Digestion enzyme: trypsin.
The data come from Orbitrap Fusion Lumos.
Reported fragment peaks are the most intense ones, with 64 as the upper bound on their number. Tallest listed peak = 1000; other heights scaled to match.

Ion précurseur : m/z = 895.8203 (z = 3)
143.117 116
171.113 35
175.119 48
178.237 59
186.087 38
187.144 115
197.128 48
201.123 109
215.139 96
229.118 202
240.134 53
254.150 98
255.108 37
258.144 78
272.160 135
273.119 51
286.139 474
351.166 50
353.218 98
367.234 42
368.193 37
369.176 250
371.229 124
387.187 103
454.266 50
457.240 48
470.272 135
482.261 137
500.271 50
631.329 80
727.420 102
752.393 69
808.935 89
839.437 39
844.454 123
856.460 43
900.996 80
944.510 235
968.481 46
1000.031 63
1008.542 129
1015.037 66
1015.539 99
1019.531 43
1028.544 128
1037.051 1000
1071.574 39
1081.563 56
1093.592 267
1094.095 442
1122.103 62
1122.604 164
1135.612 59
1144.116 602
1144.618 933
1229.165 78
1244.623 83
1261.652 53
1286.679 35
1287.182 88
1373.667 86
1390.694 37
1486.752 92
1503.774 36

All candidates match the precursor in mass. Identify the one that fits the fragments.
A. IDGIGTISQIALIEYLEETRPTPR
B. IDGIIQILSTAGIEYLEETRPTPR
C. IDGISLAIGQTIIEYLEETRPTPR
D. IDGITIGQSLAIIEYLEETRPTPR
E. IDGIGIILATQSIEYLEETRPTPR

D, IDGITIGQSLAIIEYLEETRPTPR. Matched ions (b and y): 18 for A, 14 for B, 16 for C, 22 for D and 14 for E.

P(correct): 99%
Labelled peaks: {"175.12": "y1", "470.27": "y4", "727.42": "y6", "856.46": "y7", "1261.65": "y10", "631.33": "y10++", "1390.69": "y11", "1503.77": "y12", "752.39": "y12++", "808.94": "y13++", "844.45": "y14++", "901.00": "y15++", "944.51": "y16++", "1008.54": "y17++", "1037.05": "y18++", "1093.59": "y19++", "1144.12": "y20++", "1229.17": "y22++", "1286.68": "y23++", "229.12": "b2", "286.14": "b3", "500.27": "b5", "839.44": "y7-NH3", "968.48": "y8-NH3", "1081.56": "y9-NH3", "1244.62": "y10-NH3", "1373.67": "y11-NH3", "1486.75": "y12-NH3", "1000.03": "y17-NH3++", "1028.54": "y18-NH3++", "1135.61": "y20-NH3++", "482.26": "b5-H2O", "201.12": "a2", "258.14": "a3", "143.12": "GI-CO internal", "171.11": "GI internal", "186.09": "GQ internal", "187.14": "IT-CO internal", "197.13": "IT-H2O internal", "215.14": "IT internal", "254.15": "GIT-H2O internal", "255.11": "GQS-H2O internal", "272.16": "GIT internal", "273.12": "GQS internal", "387.19": "DGIT internal", "1094.10": "y19++ isotope", "1144.62": "y20++ isotope", "1287.18": "y23++ isotope"}